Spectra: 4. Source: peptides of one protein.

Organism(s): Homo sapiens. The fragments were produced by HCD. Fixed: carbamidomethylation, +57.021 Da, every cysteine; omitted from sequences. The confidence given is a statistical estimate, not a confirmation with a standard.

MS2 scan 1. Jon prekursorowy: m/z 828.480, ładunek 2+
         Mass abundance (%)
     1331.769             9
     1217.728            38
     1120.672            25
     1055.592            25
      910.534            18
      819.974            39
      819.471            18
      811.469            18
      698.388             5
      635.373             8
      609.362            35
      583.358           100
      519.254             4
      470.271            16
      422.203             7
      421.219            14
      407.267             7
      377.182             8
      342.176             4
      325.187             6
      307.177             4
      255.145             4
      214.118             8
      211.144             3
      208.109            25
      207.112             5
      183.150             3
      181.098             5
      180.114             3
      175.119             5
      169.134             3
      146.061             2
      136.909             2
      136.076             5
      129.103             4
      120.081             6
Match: QPVNPPIVIDLPTPR
Posterior probability: 99%
Other contenders: none
What each peak is:
583.358: y5
819.974: prec-NH3^2
1217.728: y11
609.362: y11^2
208.109: b2-H2O
1120.672: y10
1055.592: b10-H2O
811.469: y7
910.534: y8
819.471: prec-H2O^2
470.271: y4
421.219: b4-H2O
1331.769: y12
635.373: PPIVID internal
214.118: VN internal
422.203: b4-NH3
407.267: PPIV internal
325.187: b3
698.388: y6
175.119: y1
519.254: b5-NH3
255.145: y2-NH3
307.177: b3-H2O
211.144: PI internal
183.150: PI-CO internal

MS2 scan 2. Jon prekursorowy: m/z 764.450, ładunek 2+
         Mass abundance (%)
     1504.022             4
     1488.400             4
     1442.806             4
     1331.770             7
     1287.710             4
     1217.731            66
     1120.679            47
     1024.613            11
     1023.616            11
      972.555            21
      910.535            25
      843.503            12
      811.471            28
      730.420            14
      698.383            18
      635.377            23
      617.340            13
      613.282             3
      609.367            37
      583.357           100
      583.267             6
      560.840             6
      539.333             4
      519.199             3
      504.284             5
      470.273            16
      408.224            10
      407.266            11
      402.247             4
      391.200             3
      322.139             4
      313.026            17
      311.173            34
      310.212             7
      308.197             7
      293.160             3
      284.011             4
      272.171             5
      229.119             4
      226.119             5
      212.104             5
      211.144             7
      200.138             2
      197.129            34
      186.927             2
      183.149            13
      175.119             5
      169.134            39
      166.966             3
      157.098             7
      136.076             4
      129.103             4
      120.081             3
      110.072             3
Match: PVNPPIVIDLPTPR
Posterior probability: 99%
Other contenders: none
What each peak is:
583.357: y5
1217.731: y11
1120.679: y10
169.134: a2
609.367: y11^2
197.129: b2
311.173: b3
811.471: y7
910.535: y8
635.377: PPIVID internal
698.383: y6
470.273: y4
183.149: PI-CO internal
1024.613: y9 iso1
1023.616: y9
407.266: PPIV internal
408.224: b4
211.144: PI internal
1331.770: y12
310.212: PIV internal
308.197: PPI internal
560.840: y10^2
272.171: y2
212.104: NP internal
175.119: y1
229.119: ID internal
391.200: b4-NH3
293.160: b3-H2O

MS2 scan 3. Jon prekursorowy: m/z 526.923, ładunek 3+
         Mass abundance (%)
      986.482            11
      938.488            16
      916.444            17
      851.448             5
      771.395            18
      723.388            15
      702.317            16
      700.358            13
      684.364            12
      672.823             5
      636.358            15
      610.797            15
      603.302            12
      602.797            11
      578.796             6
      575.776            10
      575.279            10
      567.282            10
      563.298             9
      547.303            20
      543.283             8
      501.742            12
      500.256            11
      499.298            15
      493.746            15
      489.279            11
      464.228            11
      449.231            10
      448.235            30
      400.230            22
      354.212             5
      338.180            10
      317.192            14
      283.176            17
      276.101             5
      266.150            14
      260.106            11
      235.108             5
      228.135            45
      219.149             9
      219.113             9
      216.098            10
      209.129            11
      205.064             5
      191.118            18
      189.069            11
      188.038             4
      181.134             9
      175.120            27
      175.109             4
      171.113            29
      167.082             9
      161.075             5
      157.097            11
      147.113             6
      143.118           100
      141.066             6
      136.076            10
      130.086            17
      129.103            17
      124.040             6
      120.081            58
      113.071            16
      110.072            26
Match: GLGM[Oxidation]AFSQSHVMAAR
Posterior probability: 99%
Other contenders: none
What each peak is:
143.118: a2
120.081: imm F
228.135: b3
448.235: y4
171.113: b2
175.120: y1
110.072: imm H
547.303: y5
771.395: y7
191.118: AF-CO internal
493.746: y9^2
317.192: y3
684.364: y6
603.302: y11^2 iso1
986.482: y9
602.797: y11^2
567.282: y10^2
216.098: SQ internal
219.113: AF internal
276.101: GM[Oxidation]A internal
205.064: GM[Oxidation] internal
235.108: FS internal

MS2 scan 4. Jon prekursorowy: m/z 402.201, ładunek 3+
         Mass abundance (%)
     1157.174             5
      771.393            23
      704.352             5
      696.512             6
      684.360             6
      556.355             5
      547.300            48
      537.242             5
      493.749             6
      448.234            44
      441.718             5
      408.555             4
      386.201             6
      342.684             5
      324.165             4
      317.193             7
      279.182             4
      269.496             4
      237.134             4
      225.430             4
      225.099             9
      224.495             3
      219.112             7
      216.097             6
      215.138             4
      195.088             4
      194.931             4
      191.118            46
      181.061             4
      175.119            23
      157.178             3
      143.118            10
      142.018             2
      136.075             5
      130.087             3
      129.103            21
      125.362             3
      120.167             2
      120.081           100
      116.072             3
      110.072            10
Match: AFSQSHVMAAR
Posterior probability: 99%
Other contenders: none
What each peak is:
120.081: imm F
547.300: y5
191.118: a2
448.234: y4
771.393: y7
175.119: y1
110.072: imm H
225.099: SH internal
317.193: y3
219.112: b2
493.749: y9^2
684.360: y6
386.201: y7^2
216.097: SQ internal
441.718: y8-NH3^2
342.684: y6^2
324.165: SHV internal
237.134: HV internal

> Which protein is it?
Metallophosphoesterase domain-containing protein 1 (MPPED1, O15442).

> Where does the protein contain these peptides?
GLGMAFSQSHVMAAR (22-36), AFSQSHVMAAR (26-36), QPVNPPIVIDLPTPR (310-324), PVNPPIVIDLPTPR (311-324).

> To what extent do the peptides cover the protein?
30 of 326 amino acid residues (9%).